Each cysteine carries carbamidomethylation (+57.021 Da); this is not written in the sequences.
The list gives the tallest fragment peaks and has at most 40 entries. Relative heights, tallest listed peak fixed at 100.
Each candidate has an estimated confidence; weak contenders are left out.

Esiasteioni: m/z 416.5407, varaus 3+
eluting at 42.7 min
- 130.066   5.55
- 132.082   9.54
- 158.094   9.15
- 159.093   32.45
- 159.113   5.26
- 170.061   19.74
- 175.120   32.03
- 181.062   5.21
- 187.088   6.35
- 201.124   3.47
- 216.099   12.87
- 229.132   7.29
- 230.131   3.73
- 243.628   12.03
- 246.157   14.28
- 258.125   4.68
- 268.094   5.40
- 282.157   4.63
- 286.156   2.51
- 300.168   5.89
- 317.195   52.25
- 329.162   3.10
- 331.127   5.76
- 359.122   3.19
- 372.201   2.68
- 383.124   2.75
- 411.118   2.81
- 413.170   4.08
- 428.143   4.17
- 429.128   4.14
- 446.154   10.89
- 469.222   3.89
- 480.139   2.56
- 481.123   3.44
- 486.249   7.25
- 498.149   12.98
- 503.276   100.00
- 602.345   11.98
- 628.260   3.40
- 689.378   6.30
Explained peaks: y_1 (175.12), y_2 (246.16), y_3 (317.20), y_4 (503.28), y_5 (602.35), y_6 (689.38), b_2 (216.10), b_3 (331.13), b_4 (446.15), y_1-NH3 (158.09), y_2-NH3 (229.13), y_3-NH3 (300.17), y_4-NH3 (486.25), y_4-NH3++ (243.63), b_4-H2O (428.14), b_4-NH3 (429.13), b_6-H2O (628.26), internal IS (201.12), internal WA-CO (230.13), internal WA (258.13), internal VW (286.16), internal WAA (329.16), internal QDD (359.12), imm(W) (159.09)
Peptide: SQDDISVWAAR (99%)
Modified residues: none
Chemical formula: C53H82N16O19
Precursor mass error: +4.8 ppm
Intensity explained: 78%
Cleavages seen: 9 of 10
From protein: Matrilin-4 (MATN4, O95460)
Protein positions: 502-512
Precursor neutral mass: 1246.600 Da
Order not shown by the fragments: S1-Q2

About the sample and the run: The specimen is from Homo sapiens. Protease used: trypsin. Peptides were fragmented with HCD.